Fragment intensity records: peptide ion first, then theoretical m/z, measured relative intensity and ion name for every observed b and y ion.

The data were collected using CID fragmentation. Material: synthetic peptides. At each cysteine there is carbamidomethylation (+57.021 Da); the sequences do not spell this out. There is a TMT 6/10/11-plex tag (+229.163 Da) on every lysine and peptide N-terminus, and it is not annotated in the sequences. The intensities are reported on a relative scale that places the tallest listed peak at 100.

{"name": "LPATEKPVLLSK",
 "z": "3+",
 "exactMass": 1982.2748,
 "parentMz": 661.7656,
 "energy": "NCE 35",
 "peak_list": [[343.2543, 17, "b1"], [376.2757, 2, "y1"], [463.3078, 6, "y2"], [511.3441, 1, "b3"], [549.8498, 17, "b6++"], [576.3918, 8, "y3"], [598.3762, 1, "b7++"], [612.3918, 1, "b4"], [621.9311, 15, "y7++"], [647.9104, 6, "b8++"], [686.4524, 2, "y8++"], [689.4759, 6, "y4"], [704.4524, 8, "b9++"], [736.9763, 5, "y9++"], [741.4344, 5, "b5"], [760.9944, 6, "b10++"], [772.4948, 1, "y10++"], [788.5443, 1, "y5"], [804.5104, 2, "b11++"], [821.0212, 100, "y11++"], [885.5970, 16, "y6"]]}

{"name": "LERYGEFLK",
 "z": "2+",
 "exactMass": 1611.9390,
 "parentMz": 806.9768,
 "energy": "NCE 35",
 "peak_list": [[343.2543, 11, "b1"], [376.2757, 52, "y1"], [472.2969, 23, "b2"], [489.3598, 26, "y2"], [562.8005, 10, "b7++"], [571.3320, 100, "y7++"], [619.3425, 9, "b8++"], [628.3979, 39, "b3"], [635.8533, 8, "y8++"], [636.4282, 82, "y3"], [765.4708, 8, "y4"], [791.4613, 7, "b4"], [822.4922, 21, "y5"], [848.4828, 8, "b5"], [977.5254, 73, "b6"], [985.5556, 47, "y6"], [1124.5938, 21, "b7"], [1141.6567, 18, "y7"], [1237.6779, 41, "b8"], [1270.6993, 7, "y8"]]}

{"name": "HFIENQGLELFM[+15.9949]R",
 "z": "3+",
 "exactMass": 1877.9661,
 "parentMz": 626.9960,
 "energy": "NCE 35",
 "peak_list": [[257.6524, 4, "b2++"], [314.1944, 6, "b3++"], [322.1544, 9, "y2"], [356.1783, 1, "y5++"], [367.2291, 10, "b1"], [378.7157, 19, "b4++"], [412.7204, 5, "y6++"], [435.7372, 38, "b5++"], [441.2311, 2, "y7++"], [469.2228, 46, "y3"], [499.7665, 80, "b6++"], [505.2604, 8, "y8++"], [514.2975, 37, "b2"], [528.2772, 93, "b7++"], [562.2819, 15, "y9++"], [582.3068, 60, "y4"], [584.8193, 75, "b8++"], [649.3406, 98, "b9++"], [683.3452, 4, "y11++"], [705.8826, 48, "b10++"], [711.3494, 100, "y5"], [756.4242, 31, "b4"], [779.4168, 11, "b11++"], [824.4335, 26, "y6"], [852.9345, 19, "b12++"], [870.4671, 16, "b5"], [881.4550, 87, "y7"], [998.5257, 5, "b6"], [1009.5135, 6, "y8"], [1055.5471, 5, "b7"], [1123.5564, 4, "y9"], [1252.5990, 2, "y10"]]}

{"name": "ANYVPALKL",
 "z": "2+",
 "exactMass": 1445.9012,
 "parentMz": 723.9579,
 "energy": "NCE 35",
 "peak_list": [[301.2073, 5, "b1"], [415.2502, 9, "b2"], [489.3598, 10, "y2"], [516.8364, 4, "y7++"], [573.8578, 12, "y8++"], [578.3136, 39, "b3"], [602.4438, 7, "y3"], [658.4105, 50, "b8++"], [673.4810, 2, "y4"], [677.3820, 70, "b4"], [770.5338, 100, "y5"], [845.4719, 4, "b6"], [869.6022, 16, "y6"], [958.5559, 7, "b7"], [1032.6655, 7, "y7"], [1146.7084, 11, "y8"]]}

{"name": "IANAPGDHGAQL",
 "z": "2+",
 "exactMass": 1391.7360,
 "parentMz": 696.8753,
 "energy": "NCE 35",
 "peak_list": [[260.1605, 1, "y2"], [343.2543, 3, "b1"], [388.2191, 1, "y4"], [414.2914, 3, "b2"], [490.2332, 2, "y10++"], [503.2694, 30, "b8++"], [525.2780, 9, "y5"], [528.3343, 8, "b3"], [531.7802, 29, "b9++"], [567.2987, 43, "b10++"], [599.3714, 24, "b4"], [631.3279, 100, "b11++"], [640.3049, 17, "y6"], [753.4457, 7, "b6"], [794.3792, 17, "y8"], [865.4163, 2, "y9"], [868.4726, 16, "b7"], [979.4592, 2, "y10"], [1005.5315, 13, "b8"], [1050.4963, 3, "y11"], [1062.5530, 2, "b9"], [1133.5901, 5, "b10"]]}

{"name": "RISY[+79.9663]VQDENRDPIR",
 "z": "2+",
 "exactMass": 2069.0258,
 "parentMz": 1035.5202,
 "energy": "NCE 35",
 "peak_list": [[385.2558, 90, "y3"], [386.2713, 18, "b1"], [499.3554, 3, "b2"], [500.2827, 8, "y4"], [586.3874, 1, "b3"], [621.3153, 1, "y10++"], [656.3839, 7, "y5"], [707.8319, 2, "b9++"], [742.8301, 7, "y11++"], [770.4268, 20, "y6"], [786.3461, 3, "y12++"], [829.4171, 5, "b4"], [843.3959, 7, "b11++"], [891.9223, 10, "b12++"], [899.4694, 100, "y7"], [928.4855, 32, "b5"], [948.4644, 26, "b13++"], [1014.4963, 18, "y8"], [1056.5441, 5, "b6"], [1171.5710, 87, "b7"], [1241.6233, 2, "y10"], [1300.6136, 10, "b8"], [1414.6565, 4, "b9"], [1484.6530, 1, "y11"], [1570.7577, 14, "b10"], [1571.6849, 9, "y12"], [1684.7690, 1, "y13"], [1685.7845, 89, "b11"], [1782.8374, 3, "b12"], [1895.9214, 2, "b13"]]}

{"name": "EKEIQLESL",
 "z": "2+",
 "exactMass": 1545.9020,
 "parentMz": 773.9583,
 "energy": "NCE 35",
 "peak_list": [[359.2128, 2, "b1"], [479.8023, 5, "b4++"], [543.8316, 23, "b5++"], [594.8555, 19, "y8++"], [600.3737, 19, "b6++"], [664.8950, 58, "b7++"], [702.4033, 8, "y6"], [708.4109, 100, "b8++"], [716.4707, 6, "b2"], [845.5133, 3, "b3"], [958.5974, 3, "b4"], [1086.6559, 3, "b5"], [1188.7037, 6, "y8"]]}

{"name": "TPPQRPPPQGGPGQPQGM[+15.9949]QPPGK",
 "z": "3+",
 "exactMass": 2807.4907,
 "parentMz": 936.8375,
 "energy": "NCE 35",
 "peak_list": [[314.2050, 5, "y4++"], [331.2179, 20, "b1"], [433.2972, 5, "y2"], [530.3500, 20, "y3"], [592.8184, 15, "y9++"], [627.4027, 100, "y4"], [733.8848, 5, "y12++"], [748.9122, 5, "b13++"], [755.4613, 5, "y5"], [790.9062, 5, "y14++"], [809.4831, 30, "b5"], [812.9415, 70, "b14++"], [902.4967, 5, "y6"], [925.4971, 20, "b16++"], [959.5182, 10, "y7"], [1000.5147, 40, "y18++"], [1027.5256, 15, "b18++"], [1091.5549, 50, "b19++"], [1184.6295, 20, "y9"], [1191.1210, 5, "y21++"], [1239.6473, 100, "y22++"], [1285.7214, 5, "b10"], [1342.7429, 5, "b11"], [1624.8757, 15, "b14"]]}

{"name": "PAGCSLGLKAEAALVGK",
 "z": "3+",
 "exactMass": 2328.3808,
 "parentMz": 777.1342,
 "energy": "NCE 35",
 "peak_list": [[266.6864, 1, "y3++"], [327.2230, 2, "b1"], [376.2757, 19, "y1"], [398.2601, 9, "b2"], [433.2972, 61, "y2"], [455.2816, 4, "b3"], [458.7869, 1, "y7++"], [532.3656, 53, "y3"], [615.3122, 9, "b4"], [645.4497, 39, "y4"], [671.8995, 72, "b9++"], [672.9344, 32, "y9++"], [702.3442, 10, "b5"], [707.4180, 63, "b10++"], [716.4868, 37, "y5"], [729.4764, 14, "y10++"], [757.9872, 78, "y11++"], [771.9393, 4, "b11++"], [787.5239, 44, "y6"], [807.4579, 48, "b12++"], [814.5292, 11, "y12++"], [815.4283, 17, "b6"], [842.9764, 69, "b13++"], [858.0452, 10, "y13++"], [872.4498, 16, "b7"], [899.5185, 75, "b14++"], [916.5665, 21, "y7"], [938.0605, 14, "y14++"], [949.0527, 100, "b15++"], [966.5712, 40, "y15++"], [977.5634, 25, "b16++"], [985.5338, 15, "b8"], [987.6036, 36, "y8"], [1002.0898, 18, "y16++"], [1342.7917, 2, "b9"], [1344.8615, 3, "y9"], [1413.8289, 1, "b10"], [1457.9456, 2, "y10"], [1514.9670, 3, "y11"], [1542.8715, 1, "b11"], [1684.9457, 2, "b13"], [1798.0297, 1, "b14"]]}

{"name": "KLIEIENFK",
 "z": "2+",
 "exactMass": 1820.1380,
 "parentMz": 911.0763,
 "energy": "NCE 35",
 "peak_list": [[376.2757, 43, "y1"], [471.8231, 11, "b4++"], [523.3442, 39, "y2"], [561.3239, 4, "y7++"], [587.4281, 96, "b1"], [592.8864, 11, "b6++"], [637.3871, 86, "y3"], [649.9078, 25, "b7++"], [700.5121, 68, "b2"], [723.4421, 11, "b8++"], [766.4297, 64, "y4"], [813.5963, 64, "b3"], [879.5137, 93, "y5"], [942.6389, 100, "b4"], [1008.5563, 64, "y6"], [1055.7229, 50, "b5"], [1121.6404, 61, "y7"], [1184.7655, 86, "b6"], [1234.7245, 82, "y8"], [1298.8083, 43, "b7"], [1445.8768, 36, "b8"]]}

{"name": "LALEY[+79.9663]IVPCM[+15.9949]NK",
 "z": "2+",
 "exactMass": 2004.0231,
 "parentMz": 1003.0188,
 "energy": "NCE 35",
 "peak_list": [[343.2543, 11, "b1"], [376.2757, 25, "y1"], [414.2914, 16, "b2"], [490.3187, 7, "y2"], [497.2566, 1, "y6++"], [527.3754, 8, "b3"], [637.3541, 4, "y3"], [656.4180, 12, "b4"], [675.3134, 2, "y8++"], [739.8347, 5, "y9++"], [796.3768, 5, "y10++"], [797.3847, 7, "y4"], [831.8953, 25, "y11++"], [894.4375, 95, "y5"], [899.4477, 22, "b5"], [993.5059, 20, "y6"], [1012.5317, 26, "b6"], [1106.5900, 4, "y7"], [1111.6002, 100, "b7"], [1208.6530, 2, "b8"], [1349.6196, 5, "y8"], [1368.6836, 4, "b9"], [1478.6622, 2, "y9"], [1515.7190, 3, "b10"], [1591.7462, 3, "y10"], [1629.7620, 6, "b11"], [1662.7833, 6, "y11"]]}

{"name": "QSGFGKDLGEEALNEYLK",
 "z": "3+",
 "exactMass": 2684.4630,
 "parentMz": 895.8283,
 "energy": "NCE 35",
 "peak_list": [[358.2288, 11, "b1"], [376.2757, 28, "y1"], [445.2608, 5, "b2"], [489.3598, 20, "y2"], [502.2823, 5, "b3"], [532.3187, 8, "b6++"], [589.8322, 95, "b7++"], [646.3741, 16, "b8++"], [649.3507, 6, "b4"], [652.4232, 43, "y3"], [674.8849, 11, "b9++"], [706.3721, 5, "b5"], [739.4062, 53, "b10++"], [781.4657, 23, "y4"], [803.9275, 100, "b11++"], [839.4460, 86, "b12++"], [953.0095, 52, "b14++"], [990.5563, 5, "y13++"], [1008.5927, 31, "y6"], [1017.5308, 69, "b15++"], [1019.0671, 16, "y14++"], [1063.6300, 3, "b6"], [1079.6299, 24, "y7"], [1092.6013, 8, "y15++"], [1099.0625, 35, "b16++"], [1121.1119, 15, "y16++"], [1155.6045, 37, "b17++"], [1164.6281, 41, "y17++"], [1178.6570, 10, "b7"], [1208.6724, 14, "y8"], [1291.7411, 3, "b8"], [1337.7150, 3, "y9"], [1348.7626, 2, "b9"], [1394.7365, 10, "y10"], [1477.8051, 2, "b10"], [1507.8206, 27, "y11"], [1606.8477, 2, "b11"], [1622.8475, 3, "y12"], [1677.8848, 2, "b12"], [1790.9689, 1, "b13"]]}

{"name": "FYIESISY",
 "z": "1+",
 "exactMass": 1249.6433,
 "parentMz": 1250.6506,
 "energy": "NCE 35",
 "peak_list": [[377.2386, 8, "b1"], [540.3019, 27, "b2"], [653.3860, 35, "b3"], [782.4286, 75, "b4"], [869.4606, 100, "b5"], [982.5447, 97, "b6"], [1069.5768, 90, "b7"]]}